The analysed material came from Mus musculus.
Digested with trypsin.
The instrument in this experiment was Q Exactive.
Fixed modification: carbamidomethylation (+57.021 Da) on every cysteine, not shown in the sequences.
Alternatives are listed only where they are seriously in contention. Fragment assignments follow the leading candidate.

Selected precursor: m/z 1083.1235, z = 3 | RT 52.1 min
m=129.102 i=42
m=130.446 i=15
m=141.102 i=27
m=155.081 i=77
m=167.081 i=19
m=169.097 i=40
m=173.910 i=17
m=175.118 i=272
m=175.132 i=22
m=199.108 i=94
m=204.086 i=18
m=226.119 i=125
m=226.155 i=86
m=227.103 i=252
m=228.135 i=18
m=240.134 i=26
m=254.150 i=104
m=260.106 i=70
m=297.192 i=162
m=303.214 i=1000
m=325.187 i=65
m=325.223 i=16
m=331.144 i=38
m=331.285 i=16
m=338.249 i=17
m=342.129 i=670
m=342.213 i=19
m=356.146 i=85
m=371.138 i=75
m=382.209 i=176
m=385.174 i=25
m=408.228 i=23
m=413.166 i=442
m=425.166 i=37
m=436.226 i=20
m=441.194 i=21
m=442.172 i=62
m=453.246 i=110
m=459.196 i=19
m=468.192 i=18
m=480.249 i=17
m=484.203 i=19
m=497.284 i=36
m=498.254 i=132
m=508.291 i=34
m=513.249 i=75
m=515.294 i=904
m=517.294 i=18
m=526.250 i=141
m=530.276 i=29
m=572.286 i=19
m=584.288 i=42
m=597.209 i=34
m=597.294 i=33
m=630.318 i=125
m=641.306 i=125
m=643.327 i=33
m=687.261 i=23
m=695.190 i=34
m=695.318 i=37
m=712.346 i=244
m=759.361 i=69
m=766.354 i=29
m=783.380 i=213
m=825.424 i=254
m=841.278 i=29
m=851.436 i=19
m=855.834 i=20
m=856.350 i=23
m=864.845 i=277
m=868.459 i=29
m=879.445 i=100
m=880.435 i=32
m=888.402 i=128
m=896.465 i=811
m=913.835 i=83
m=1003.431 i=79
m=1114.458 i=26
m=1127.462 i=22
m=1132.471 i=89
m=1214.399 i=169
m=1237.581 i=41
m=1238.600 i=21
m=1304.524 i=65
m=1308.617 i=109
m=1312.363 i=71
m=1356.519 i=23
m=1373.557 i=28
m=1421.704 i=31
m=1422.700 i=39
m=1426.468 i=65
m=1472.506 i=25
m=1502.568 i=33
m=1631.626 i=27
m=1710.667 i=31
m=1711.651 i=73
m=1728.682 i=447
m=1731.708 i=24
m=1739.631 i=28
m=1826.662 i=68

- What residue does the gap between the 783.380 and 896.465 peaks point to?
  Difference 113.085, in line with leucine or isoleucine (L/I) (residue mass 113.084).

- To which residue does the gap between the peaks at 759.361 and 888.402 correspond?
  Delta = 129.041; match: glutamate (E) (residue mass 129.043).

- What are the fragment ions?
  141.102	a2
155.081	internal PG
169.097	b2
175.118	y1
199.108	internal PE-CO
226.119	b3
227.103	internal PE
228.135	internal VQ
254.150	internal PGV
260.106	internal QM
297.192	a4
303.214	y2
325.187	b4
331.144	internal MQA
342.129	internal PED
356.146	internal PEE
382.209	internal PGVQ
413.166	internal PEDA
436.226	b5-NH3
453.246	b5
497.284	y4-H2O
513.249	internal PGVQM
515.294	y4
526.250	internal PEDAI
584.288	b6
630.318	y5
641.306	internal PGVQMQ
695.190	internal PEES(+79.97)GD
695.318	b7-NH3
712.346	b7
759.361	y6
766.354	b8-NH3
783.380	b8
864.845	y15-H3PO4^2+
879.445	b9-NH3
888.402	y7
896.465	b9
913.835	y15^2+
1003.431	y8
1114.458	y9-H2O
1127.462	y20-H3PO4^2+
1132.471	y9
1237.581	b12
1304.524	y11
1308.617	b13
1373.557	y12-H3PO4
1421.704	b14
1422.700	b14 isotope
1502.568	y13-H3PO4
1631.626	y14-H3PO4
1728.682	y15-H3PO4
1826.662	y15

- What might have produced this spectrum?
  APGVQMQAIPEDAIPEES(+79.97)GDEDEEDPDKR (prob. 99%)

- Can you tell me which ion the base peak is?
  m/z 303.214 is due to y2, that is, the last 2 residues (KR), charge 1+.

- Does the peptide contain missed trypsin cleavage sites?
  The peptide has 1, after K28.

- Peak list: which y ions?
  y1, y2, y4, y5, y6, y7, y8, y9, y11 and y15.

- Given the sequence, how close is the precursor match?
  Since the calculated m/z is 1083.1255, the error works out to -1.9 ppm.